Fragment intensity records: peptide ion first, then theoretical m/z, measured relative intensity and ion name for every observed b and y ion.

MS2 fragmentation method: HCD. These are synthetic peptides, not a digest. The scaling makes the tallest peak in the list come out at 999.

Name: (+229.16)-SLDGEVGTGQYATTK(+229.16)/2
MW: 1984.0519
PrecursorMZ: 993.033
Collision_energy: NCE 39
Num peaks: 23
317.20 410 b1
376.28 460 y1
430.29 210 b2
477.32 320 y2
545.31 999 b3
578.37 320 y3
602.33 140 b4
649.41 250 y4
731.38 669 b5
812.47 180 y5
830.45 250 b6
887.47 130 b7
940.53 40 y6
988.51 90 b8
997.55 110 y7
1045.54 60 b9
1098.60 50 y8
1155.62 210 y9
1173.59 120 b10
1254.69 70 y10
1336.66 50 b11
1407.70 40 b12
1440.75 90 y12

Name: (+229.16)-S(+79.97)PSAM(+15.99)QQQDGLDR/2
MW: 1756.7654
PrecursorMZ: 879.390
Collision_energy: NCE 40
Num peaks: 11
175.12 490 y1
290.15 40 y2
397.17 340 b1
403.23 20 y3
460.25 999 y4
575.28 70 y5
652.29 20 b4
703.34 40 y6
831.40 50 y7
959.45 70 y8
1106.49 10 y9

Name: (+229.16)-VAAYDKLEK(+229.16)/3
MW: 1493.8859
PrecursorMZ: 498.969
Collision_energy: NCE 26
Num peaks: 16
309.70 110 y3^2+
329.24 30 b1
373.75 260 y4^2+
376.28 400 y1
400.28 100 b2
431.27 60 y5^2+
439.25 50 b6^2+
471.31 190 b3
495.79 549 b7^2+
505.32 999 y2
560.32 120 b8^2+
618.40 599 y3
634.38 220 b4
746.50 20 y4
749.40 579 b5
877.50 150 b6

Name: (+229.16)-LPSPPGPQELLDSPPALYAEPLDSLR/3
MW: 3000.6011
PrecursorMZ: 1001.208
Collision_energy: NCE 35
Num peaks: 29
175.12 220 y1
288.20 60 y2
343.25 579 b1
375.24 549 y3
440.31 60 b2
490.26 50 y4
527.34 999 b3
624.39 40 b4
672.86 70 y12^2+
700.40 819 y6
721.39 759 y13^2+
778.47 639 b6
829.44 250 y7
875.52 40 b7
900.48 450 y8
1003.58 150 b8
1063.54 589 y9
1132.62 350 b9
1176.63 230 y10
1245.70 190 b10
1247.66 190 y11
1344.72 599 y12
1358.79 120 b11
1441.77 729 y13
1473.82 280 b12
1528.80 310 y14
1560.85 250 b13
1643.83 240 y15
1756.91 80 y16

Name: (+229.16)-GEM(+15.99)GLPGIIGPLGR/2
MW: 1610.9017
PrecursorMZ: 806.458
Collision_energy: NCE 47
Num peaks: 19
175.12 876 y1
232.14 247 y2
287.19 801 b1
345.22 49 y3
416.23 999 b2
440.27 234 y9^2+
442.28 345 y4
499.30 567 y5
563.27 37 b3
612.38 247 y6
620.29 185 b4
725.47 62 y7
733.38 148 b5
782.49 62 y8
879.54 506 y9
887.45 49 b7
992.63 62 y10
1000.53 25 b8
1049.65 296 y11

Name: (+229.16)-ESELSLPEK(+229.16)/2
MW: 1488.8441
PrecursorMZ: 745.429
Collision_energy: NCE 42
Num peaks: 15
359.21 400 b1
376.28 629 y1
446.24 300 b2
505.32 80 y2
575.29 729 b3
602.37 999 y3
688.37 420 b4
715.46 120 y4
775.40 619 b5
802.49 90 y5
888.49 130 b6
915.57 40 y6
1044.61 10 y7
1114.58 20 b8
1131.65 30 y8

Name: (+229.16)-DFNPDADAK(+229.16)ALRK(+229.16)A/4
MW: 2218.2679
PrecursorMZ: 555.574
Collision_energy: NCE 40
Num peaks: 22
345.20 340 b1
358.75 30 y4^2+
382.27 80 y6^3+
405.95 999 y7^3+
444.29 80 y8^3+
447.31 180 y2
467.97 749 y9^3+
492.27 320 b2
538.66 160 y11^3+
572.90 30 y6^2+
576.68 40 y12^3+
606.31 699 b3
608.42 110 y7^2+
625.70 90 y13^3+
665.93 50 y8^2+
701.45 150 y9^2+
703.36 60 b4
758.96 80 y10^2+
807.49 160 y11^2+
818.39 360 b5
864.51 50 y12^2+
1004.45 150 b7

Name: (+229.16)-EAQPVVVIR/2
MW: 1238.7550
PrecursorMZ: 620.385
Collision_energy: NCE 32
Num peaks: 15
175.12 919 y1
288.20 80 y2
359.21 460 b1
387.27 70 y3
430.25 310 b2
486.34 40 y4
558.31 999 b3
655.36 40 b4
682.46 579 y6
754.43 569 b5
810.52 220 y7
853.50 679 b6
881.56 659 y8
952.57 549 b7
1065.65 270 b8

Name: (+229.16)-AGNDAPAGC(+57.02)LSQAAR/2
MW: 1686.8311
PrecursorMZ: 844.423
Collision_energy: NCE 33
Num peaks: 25
175.12 220 y1
246.16 10 y2
301.21 170 b1
317.19 10 y3
358.23 60 b2
445.25 20 y4
472.27 80 b3
532.28 50 y5
587.30 999 b4
645.37 20 y6
658.34 370 b5
755.39 30 b6
826.43 90 b7
862.42 50 y8
883.45 70 b8
933.46 40 y9
1030.51 350 y10
1043.48 110 b9
1101.55 789 y11
1156.56 60 b10
1216.57 50 y12
1243.59 20 b11
1330.62 20 y13
1387.64 120 y14
1442.69 20 b13

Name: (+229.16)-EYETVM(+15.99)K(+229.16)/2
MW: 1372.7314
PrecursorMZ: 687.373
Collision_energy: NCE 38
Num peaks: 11
359.21 999 b1
376.28 470 y1
522.28 340 b2
523.31 100 y2
622.38 40 y3
651.32 599 b3
723.43 60 y4
752.37 460 b4
851.43 390 b5
998.47 30 b6
1015.53 30 y6

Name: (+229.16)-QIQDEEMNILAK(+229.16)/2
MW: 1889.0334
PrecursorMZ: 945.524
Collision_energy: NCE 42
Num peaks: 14
358.23 999 b1
376.28 639 y1
447.31 340 y2
471.31 350 b2
560.40 230 y3
599.37 150 b3
673.48 60 y4
714.40 320 b4
787.52 100 y5
843.44 120 b5
972.48 290 b6
1103.52 110 b7
1217.57 170 b8
1330.65 40 b9

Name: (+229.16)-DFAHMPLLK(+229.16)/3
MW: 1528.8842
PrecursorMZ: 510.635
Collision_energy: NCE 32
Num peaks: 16
345.20 30 b1
350.25 390 y4^2+
350.68 979 b4^2+
376.28 240 y1
415.77 50 y5^2+
416.20 160 b5^2+
464.73 30 b6^2+
489.36 519 y2
492.27 60 b2
521.27 40 b7^2+
563.30 729 b3
602.44 230 y3
699.50 999 y4
700.36 490 b4
830.54 50 y5
831.40 200 b5

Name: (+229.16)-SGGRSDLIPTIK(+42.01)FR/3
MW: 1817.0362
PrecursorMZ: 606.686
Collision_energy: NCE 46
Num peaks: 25
175.12 270 y1
294.18 190 b4^2+
317.20 60 b1
322.19 70 y2
337.69 30 b5^2+
374.22 40 b2
395.21 999 b6^2+
431.25 90 b3
451.75 150 b7^2+
492.29 60 y3
508.29 100 b8^2+
556.82 30 b9^2+
587.35 10 b4
605.38 70 y4
607.34 70 b10^2+
674.38 10 b5
706.42 100 y5
789.41 90 b6
803.48 340 y6
902.49 30 b7
916.56 40 y7
1015.57 20 b8
1029.65 70 y8
1144.67 10 y9
1231.70 20 y10